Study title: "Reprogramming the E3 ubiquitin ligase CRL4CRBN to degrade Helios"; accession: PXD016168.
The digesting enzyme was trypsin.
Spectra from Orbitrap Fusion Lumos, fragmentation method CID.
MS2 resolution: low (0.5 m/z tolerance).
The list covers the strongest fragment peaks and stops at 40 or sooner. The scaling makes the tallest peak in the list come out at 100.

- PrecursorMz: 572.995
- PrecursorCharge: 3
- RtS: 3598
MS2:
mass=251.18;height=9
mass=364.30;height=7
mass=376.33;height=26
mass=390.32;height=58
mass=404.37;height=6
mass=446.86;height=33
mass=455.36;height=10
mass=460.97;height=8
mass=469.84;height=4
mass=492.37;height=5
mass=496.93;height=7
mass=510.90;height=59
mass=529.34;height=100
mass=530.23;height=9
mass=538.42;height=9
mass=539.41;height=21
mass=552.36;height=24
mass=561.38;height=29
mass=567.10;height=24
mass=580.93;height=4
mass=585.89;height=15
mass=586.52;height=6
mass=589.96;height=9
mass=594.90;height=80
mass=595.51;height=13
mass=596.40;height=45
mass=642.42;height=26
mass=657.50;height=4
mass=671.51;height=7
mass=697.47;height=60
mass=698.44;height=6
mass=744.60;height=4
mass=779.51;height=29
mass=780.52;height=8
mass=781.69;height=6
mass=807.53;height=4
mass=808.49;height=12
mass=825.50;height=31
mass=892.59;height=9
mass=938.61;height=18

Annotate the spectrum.
376.33: y1 +K(tmt); 539.41: y2 +Y; 596.40: y3 +G; 697.47: y4 +T; 825.50: y5 +Q; 938.61: y6 +L; 469.84: y6^2; 538.42: y7^2 +H; 594.90: y8^2 +L; 529.34: b3 +(tmt)-PSD; 642.42: b4 +L; 779.51: b5 +H; 390.32: b5^2; 892.59: b6 +L; 446.86: b6^2; 510.90: b7^2 +Q; 561.38: b8^2 +T; 589.96: b9^2 +G; 671.51: b10^2 +Y; 807.53: y5-18; 808.49: y5-17; 404.37: y5-18^2; 460.97: y6-18^2; 585.89: y8-18^2; 552.36: b8-18^2; 580.93: b9-18^2; 567.10: prec-18^3; 530.23: b3 13C; 698.44: y4 13C; 780.52: b5 13C

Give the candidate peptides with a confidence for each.
(tmt)-PSDLHLQTGYK(tmt)
How sure: 0.99

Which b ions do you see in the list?
b3, b4, b5, b6, b7, b8, b9 and b10.

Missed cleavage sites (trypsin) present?
None present.

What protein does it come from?
DNA-directed RNA polymerase II subunit RPB1 (POLR2A, P24928), residues 435 to 445.